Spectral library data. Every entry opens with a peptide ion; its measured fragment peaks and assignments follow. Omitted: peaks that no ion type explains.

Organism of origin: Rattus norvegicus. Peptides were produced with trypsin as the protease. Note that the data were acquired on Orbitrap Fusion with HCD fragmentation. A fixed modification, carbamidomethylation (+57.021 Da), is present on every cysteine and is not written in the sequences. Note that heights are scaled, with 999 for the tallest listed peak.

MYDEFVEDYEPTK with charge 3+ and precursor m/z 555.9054
120.081 999 Imm-F
129.102 149 y(1)-H2O
130.086 190 y(1)-NH3
136.076 982 Imm-Y
147.113 371 y(1)
245.077 192 int. DE
267.116 114 a(2)
328.150 302 int. EPT
345.213 868 y(3)
392.145 249 int. DEF
410.138 149 b(3)
456.243 160 y(4)-H2O
539.181 197 b(4)
637.320 239 y(5)
658.255 120 a(5)
686.254 171 b(5)
752.345 445 y(6)
863.378 212 y(7)-H2O
881.388 568 y(7)
Confidence in the match: 99%

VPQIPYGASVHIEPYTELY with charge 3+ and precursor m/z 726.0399
136.076 752 Imm-Y
169.134 129 a(2)
182.081 999 y(1)
197.129 144 b(2)
226.119 436 int. PQ
231.097 123 int. TE
295.165 380 y(2)
325.187 567 b(3)
339.203 490 int. PQI
410.276 316 a(4)
438.271 747 b(4)
491.210 162 int. EPYT
575.308 106 b(11) 2+
696.369 479 b(13) 2+
744.898 131 b(14) 2+
826.432 280 b(8)
867.947 372 b(16)-H2O 2+
932.463 167 b(17)-H2O 2+
941.476 320 b(17) 2+
1262.681 114 b(12)
1391.729 288 b(13)
Confidence in the match: 99%